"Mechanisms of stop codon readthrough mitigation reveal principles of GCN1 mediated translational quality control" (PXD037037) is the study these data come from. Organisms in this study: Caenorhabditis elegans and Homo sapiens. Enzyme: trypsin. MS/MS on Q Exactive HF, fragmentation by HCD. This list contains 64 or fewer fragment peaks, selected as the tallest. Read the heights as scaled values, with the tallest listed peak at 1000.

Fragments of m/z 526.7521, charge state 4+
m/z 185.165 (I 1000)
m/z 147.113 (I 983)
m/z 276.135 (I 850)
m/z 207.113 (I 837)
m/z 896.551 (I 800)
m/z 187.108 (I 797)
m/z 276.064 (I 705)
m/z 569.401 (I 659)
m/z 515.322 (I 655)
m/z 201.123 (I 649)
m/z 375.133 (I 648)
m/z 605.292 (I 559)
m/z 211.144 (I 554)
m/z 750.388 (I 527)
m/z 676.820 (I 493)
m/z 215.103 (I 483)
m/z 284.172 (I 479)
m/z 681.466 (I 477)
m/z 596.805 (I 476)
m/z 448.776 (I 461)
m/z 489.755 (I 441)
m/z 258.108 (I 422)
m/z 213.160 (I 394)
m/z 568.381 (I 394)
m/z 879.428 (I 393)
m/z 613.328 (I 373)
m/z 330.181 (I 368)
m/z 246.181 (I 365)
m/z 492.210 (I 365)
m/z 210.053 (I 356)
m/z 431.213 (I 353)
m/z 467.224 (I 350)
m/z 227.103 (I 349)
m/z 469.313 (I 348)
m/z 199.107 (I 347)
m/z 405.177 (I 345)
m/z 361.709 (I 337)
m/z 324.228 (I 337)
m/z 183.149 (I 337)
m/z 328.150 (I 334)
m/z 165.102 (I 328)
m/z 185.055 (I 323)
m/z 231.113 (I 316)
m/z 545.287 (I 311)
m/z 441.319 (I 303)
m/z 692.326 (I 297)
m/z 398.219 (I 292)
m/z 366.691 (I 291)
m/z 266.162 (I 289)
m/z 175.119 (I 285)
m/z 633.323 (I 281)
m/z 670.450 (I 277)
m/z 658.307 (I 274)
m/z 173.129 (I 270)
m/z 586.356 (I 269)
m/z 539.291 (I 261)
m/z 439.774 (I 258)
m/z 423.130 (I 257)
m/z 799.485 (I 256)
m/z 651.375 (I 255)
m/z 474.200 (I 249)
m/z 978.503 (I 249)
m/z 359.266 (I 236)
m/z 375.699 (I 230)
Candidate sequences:
1. ISFQEFC[Carbamidomethyl]DVVEHTEVHK - 99%
Modifications: carbamidomethylation on C7
Chemical formula: C93H138N24O30S
Calculated monoisotopic mass: 2102.9731 Da
Precursor mass error: +2.9 ppm
Bonds covered: 11 of 16
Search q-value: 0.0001
Protein match: Protein phosphatase 2B regulatory subunit cnb-1 (cnb-1, G5EDN6)
Precursor neutral mass: 2102.979 Da
Stretches of unproven order: I1-S2, F3-E5, T13-V15
What each peak is:
- y1, 147.11
- a2, 173.13
- b2, 201.12
- y2-H2O, 266.16
- y2, 284.17
- b3-H2O, 330.18
- y6-H2O^2, 366.69
- internal C[Carbamidomethyl]DV, 375.13
- y6^2, 375.70
- internal FQE, 405.18
- y7-H2O^2, 431.21
- internal VEHT, 467.22
- internal C[Carbamidomethyl]DVV, 474.20
- y8^2, 489.76
- internal SFQE, 492.21
- y9^2, 539.29
- y10^2, 596.81
- b5, 605.29
- y5, 613.33
- y11^2, 676.82
- y6, 750.39
- y7, 879.43
- y8, 978.50
Further peaks fit a co-eluting peptide: LHFFM[Oxidation]PGFAPLSAK/3 at m/z 526.94, with b3 398.22, y5 515.32, b4 545.29, y6 586.36, b5 692.33